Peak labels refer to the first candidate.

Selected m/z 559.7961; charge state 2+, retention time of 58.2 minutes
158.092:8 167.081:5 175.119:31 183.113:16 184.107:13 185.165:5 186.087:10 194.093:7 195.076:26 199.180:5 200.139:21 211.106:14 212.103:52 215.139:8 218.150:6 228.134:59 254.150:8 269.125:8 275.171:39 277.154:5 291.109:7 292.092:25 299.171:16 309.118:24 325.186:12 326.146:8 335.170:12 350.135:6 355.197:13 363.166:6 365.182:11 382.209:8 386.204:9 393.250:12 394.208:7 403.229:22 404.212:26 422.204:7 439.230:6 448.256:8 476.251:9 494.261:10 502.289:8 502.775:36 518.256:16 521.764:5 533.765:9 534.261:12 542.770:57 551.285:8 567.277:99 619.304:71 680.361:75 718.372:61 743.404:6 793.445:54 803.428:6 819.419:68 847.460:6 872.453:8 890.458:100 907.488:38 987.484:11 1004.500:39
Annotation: 218.150 y2+ +AK; 275.171 y3+ +G; 404.212 y4+ +E; 567.277 y5+ +Y; 680.361 y6+ +I; 793.445 y7+ +L; 907.488 y8+ +N; 502.775 y9++ +P; 212.103 b2+ +NP; 326.146 b3+ +N; 439.230 b4+ +L; 200.139 y2-H2O+; 386.204 y4-H2O+; 890.458 y8-NH3+; 494.261 y9-NH3++; 194.093 b2-H2O+; 195.076 b2-NH3+; 309.118 b3-NH3+; 422.204 b4-NH3+; 184.107 a2+; 551.285 parent-NH3++; 228.134 internal NL; 277.154 internal IY; 325.186 internal PNL; 350.135 internal YEG
Top hit: NPNLIYEGAK
Match confidence: 99%
Formula: C50H79N13O16 | Theoretical neutral mass: 1117.5768 Da | Explained intensity: 53% | Cleavages seen: 8 of 9 | Protein match: Imidazole glycerol phosphate synthase subunit HisF (hisF, O66567) | Measured neutral mass: 1117.578 Da | Order not shown by the fragments: A9-K10

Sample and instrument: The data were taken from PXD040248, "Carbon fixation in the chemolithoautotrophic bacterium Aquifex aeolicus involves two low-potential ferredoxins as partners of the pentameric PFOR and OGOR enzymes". organism=Aquifex aeolicus. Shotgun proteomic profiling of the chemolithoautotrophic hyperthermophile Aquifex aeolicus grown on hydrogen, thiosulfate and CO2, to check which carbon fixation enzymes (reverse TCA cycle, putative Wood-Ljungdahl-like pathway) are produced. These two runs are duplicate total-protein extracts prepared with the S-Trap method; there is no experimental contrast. Sample details: strain: VF5; material: cells; medium: SME mineral medium with thiosulfate under H2/CO2; time: late exponential phase; extract: total protein extract (5% SDS), S-Trap digestion. The proteins were cleaved with trypsin. Instrument used: Q Exactive. Fragmentation used: HCD.